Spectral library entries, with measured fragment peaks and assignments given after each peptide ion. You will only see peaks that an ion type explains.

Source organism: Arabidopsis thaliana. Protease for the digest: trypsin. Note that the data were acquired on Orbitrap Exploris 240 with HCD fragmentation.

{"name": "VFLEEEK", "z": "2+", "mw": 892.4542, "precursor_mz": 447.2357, "MZ": [120.081,129.103,130.087,147.113,219.150,247.145,258.145,276.157,387.190,405.200,534.239,647.327,794.397], "rel": [100,39,11,17,31,8,5,6,7,5,8,30,19], "ion": ["immonium F","y1-H2O","y1-NH3","y1","a2","b2","y2-H2O","y2","y3-H2O","y3","y4","y5","y6"]}
Chance of being right: 0.99

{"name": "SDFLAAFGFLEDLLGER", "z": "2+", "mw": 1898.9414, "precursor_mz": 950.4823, "MZ": [120.081,175.120,233.165,261.159,350.134,447.223,534.257,587.352,605.291,702.390,831.426,944.511,1091.578,1148.591,1295.676,1366.699,1437.751], "rel": [100,19,7,11,34,5,12,14,11,11,16,15,16,55,41,38,20], "ion": ["immonium F","y1","FL-CO internal","FL internal","b3","DFLA internal","b5","y5","b6","y6","y7","y8","y9","y10","y11","y12","y13"]}
Chance of being right: 0.99

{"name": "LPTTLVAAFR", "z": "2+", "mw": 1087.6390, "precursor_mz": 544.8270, "MZ": [120.081,175.120,183.150,211.144,393.217,395.230,413.244,464.262,488.285,563.332,676.421,777.467,878.515,975.557], "rel": [100,34,26,17,12,8,12,31,27,42,28,47,65,14], "ion": ["immonium F","y1","a2","b2","y3","b4-H2O","b4","y4","y9(2+)","y5","y6","y7","y8","y9"]}
Chance of being right: 0.99